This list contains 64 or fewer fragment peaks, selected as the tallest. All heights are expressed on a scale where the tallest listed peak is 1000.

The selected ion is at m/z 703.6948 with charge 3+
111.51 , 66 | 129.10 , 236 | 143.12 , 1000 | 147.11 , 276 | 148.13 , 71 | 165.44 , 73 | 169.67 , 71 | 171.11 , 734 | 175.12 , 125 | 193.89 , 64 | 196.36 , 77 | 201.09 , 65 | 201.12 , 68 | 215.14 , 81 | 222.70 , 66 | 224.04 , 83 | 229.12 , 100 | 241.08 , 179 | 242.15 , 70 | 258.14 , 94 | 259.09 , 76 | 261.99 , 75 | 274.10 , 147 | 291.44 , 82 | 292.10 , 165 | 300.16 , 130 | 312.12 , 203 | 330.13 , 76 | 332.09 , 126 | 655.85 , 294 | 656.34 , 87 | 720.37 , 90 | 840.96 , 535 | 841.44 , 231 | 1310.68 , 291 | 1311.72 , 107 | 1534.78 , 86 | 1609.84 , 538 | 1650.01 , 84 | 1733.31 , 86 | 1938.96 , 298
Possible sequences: no confident match
Measured neutral mass: 2108.063 Da

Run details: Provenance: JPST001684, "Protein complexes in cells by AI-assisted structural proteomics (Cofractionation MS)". Source organism: Bacillus subtilis subsp. subtilis str. 168. Sample details: strain: 168. Cleavage enzyme: trypsin. The instrument in this experiment was Q Exactive.